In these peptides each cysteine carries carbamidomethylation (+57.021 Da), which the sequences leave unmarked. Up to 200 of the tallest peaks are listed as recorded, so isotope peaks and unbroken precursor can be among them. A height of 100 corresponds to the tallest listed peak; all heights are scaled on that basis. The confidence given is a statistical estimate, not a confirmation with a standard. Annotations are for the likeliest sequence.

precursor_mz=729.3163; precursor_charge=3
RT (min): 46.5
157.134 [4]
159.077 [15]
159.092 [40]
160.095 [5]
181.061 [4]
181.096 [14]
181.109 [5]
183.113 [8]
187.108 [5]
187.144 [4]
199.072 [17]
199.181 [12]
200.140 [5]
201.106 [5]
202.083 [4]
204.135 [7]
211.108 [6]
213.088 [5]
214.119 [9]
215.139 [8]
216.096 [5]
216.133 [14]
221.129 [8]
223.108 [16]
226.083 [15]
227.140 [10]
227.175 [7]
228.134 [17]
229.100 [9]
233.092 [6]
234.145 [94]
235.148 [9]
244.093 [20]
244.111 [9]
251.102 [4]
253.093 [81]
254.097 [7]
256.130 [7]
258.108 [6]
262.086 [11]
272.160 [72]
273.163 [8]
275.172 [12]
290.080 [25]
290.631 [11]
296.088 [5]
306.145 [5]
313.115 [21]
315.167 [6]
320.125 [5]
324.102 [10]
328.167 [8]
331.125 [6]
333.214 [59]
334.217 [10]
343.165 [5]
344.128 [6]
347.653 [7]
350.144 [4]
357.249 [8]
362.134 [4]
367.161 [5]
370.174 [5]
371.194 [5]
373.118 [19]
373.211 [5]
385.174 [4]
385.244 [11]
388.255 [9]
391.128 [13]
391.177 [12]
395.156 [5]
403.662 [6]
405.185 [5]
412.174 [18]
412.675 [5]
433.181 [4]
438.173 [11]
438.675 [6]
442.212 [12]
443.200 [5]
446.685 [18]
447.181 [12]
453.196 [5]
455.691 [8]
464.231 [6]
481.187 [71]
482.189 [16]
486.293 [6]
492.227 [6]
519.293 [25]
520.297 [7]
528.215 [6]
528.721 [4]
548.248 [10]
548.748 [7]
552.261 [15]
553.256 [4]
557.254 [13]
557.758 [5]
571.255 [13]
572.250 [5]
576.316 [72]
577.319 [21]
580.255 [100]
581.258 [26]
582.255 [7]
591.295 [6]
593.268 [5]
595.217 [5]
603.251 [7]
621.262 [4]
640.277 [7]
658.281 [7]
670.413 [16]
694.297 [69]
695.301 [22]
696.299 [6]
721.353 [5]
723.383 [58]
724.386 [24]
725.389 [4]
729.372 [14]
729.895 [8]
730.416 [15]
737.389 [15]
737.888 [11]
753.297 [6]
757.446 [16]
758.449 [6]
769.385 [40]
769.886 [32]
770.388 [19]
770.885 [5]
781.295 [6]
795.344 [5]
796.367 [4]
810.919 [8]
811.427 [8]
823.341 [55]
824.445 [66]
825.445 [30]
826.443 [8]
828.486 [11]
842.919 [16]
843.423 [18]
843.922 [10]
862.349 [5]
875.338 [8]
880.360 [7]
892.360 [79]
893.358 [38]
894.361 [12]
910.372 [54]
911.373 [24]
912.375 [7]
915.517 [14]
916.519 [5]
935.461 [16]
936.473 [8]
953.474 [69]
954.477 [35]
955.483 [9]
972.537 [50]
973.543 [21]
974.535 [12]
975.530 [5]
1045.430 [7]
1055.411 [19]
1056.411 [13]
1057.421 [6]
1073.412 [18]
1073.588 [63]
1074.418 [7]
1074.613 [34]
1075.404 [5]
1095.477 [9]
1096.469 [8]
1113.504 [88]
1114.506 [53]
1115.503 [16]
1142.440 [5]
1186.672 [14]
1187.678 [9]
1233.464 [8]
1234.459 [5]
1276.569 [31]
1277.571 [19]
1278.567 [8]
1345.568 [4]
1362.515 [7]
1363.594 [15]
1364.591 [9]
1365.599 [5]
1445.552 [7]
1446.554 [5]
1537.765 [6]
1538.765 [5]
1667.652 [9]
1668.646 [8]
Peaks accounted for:
* 234.145 = y(2)
* 333.214 = y(3)
* 519.293 = y(4)
* 576.316 = y(5)
* 723.383 = y(6)
* 953.474 = y(8)
* 1113.504 = y(9)
* 557.254 = y(9)++
* 1276.569 = y(10)
* 1363.594 = y(11)
* 253.093 = b(2)
* 350.144 = b(3)
* 481.187 = b(4)
* 580.255 = b(5)
* 290.631 = b(5)++
* 694.297 = b(6)
* 347.653 = b(6)++
* 823.341 = b(7)
* 412.174 = b(7)++
* 910.372 = b(8)
* 455.691 = b(8)++
* 1233.464 = b(10)
* 1362.515 = b(11)
* 1667.652 = b(14)
* 216.133 = y(2)-H2O
* 935.461 = y(8)-H2O
* 548.248 = y(9)-H2O++
* 403.662 = b(7)-NH3++
* 892.360 = b(8)-H2O
* 446.685 = b(8)-H2O++
* 447.181 = b(8)-NH3++
* 528.215 = b(9)-H2O++
* 1445.552 = b(12)-H2O
* 453.196 = a(4)
* 552.261 = a(5)
* 795.344 = a(7)
* 187.108 = internal-VS
* 201.106 = internal-PM-CO
* 213.088 = internal-DP
* 214.119 = internal-VN
* 216.096 = internal-NE-CO
* 223.108 = internal-SY-CO
* 226.083 = internal-NE-H2O
* 229.100 = internal-PM
* 233.092 = internal-SY-H2O
* 244.093 = internal-NE
* 244.111 = internal-GW
* 251.102 = internal-SY
* 262.086 = internal-CE-CO
* 290.080 = internal-CE
* 306.145 = internal-TFG
* 313.115 = internal-NES-H2O
* 324.102 = internal-YC
* 328.167 = internal-PMV
* 331.125 = internal-NES
* 343.165 = internal-VNE
* 344.128 = internal-DPM
* 373.118 = internal-CET-H2O
* 391.128 = internal-CET
* 391.177 = internal-FGW
* 442.212 = internal-PMVN
* 443.200 = internal-DPMV
* 492.227 = internal-TFGW
* 571.255 = internal-PMVNE
* 658.281 = internal-PMVNES
* 159.092 = W immonium
* 160.095 = W immonium isotope
* 235.148 = y(2) isotope
* 254.097 = b(2) isotope
* 334.217 = y(3) isotope
* 412.675 = b(7)++ isotope
* 482.189 = b(4) isotope
* 520.297 = y(4) isotope
* 528.721 = b(9)-H2O++ isotope
* 548.748 = y(9)-H2O++ isotope
* 553.256 = a(5) isotope
* 557.758 = y(9)++ isotope
* 572.250 = internal-PMVNE isotope
* 577.319 = y(5) isotope
* 581.258 = b(5) isotope
* 582.255 = b(5) 2nd isotope
* 695.301 = b(6) isotope
* 696.299 = b(6) 2nd isotope
* 724.386 = y(6) isotope
* 725.389 = y(6) 2nd isotope
* 893.358 = b(8)-H2O isotope
* 894.361 = b(8)-H2O 2nd isotope
* 911.373 = b(8) isotope
* 912.375 = b(8) 2nd isotope
* 936.473 = y(8)-H2O isotope
* 954.477 = y(8) isotope
* 955.483 = y(8) 2nd isotope
* 1114.506 = y(9) isotope
* 1115.503 = y(9) 2nd isotope
* 1234.459 = b(10) isotope
* 1277.571 = y(10) isotope
* 1278.567 = y(10) 2nd isotope
* 1364.591 = y(11) isotope
* 1365.599 = y(11) 2nd isotope
* 1446.554 = b(12)-H2O isotope
* 1668.646 = b(14) isotope
Interpretation: HDPMVNESYCETFGWVSK
Posterior probability: 99%
Chemical formula: C96H136N24O31S2 | Theoretical neutral mass: 2184.9245 Da | Cleavages seen: 15 of 17 | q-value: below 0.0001 | Organism: Photorhabdus laumondii

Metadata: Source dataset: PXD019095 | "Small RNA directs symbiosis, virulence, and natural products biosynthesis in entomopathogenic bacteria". Source organism: Photorhabdus laumondii. Enzyme used for proteolysis: trypsin. The spectra were recorded on Q Exactive.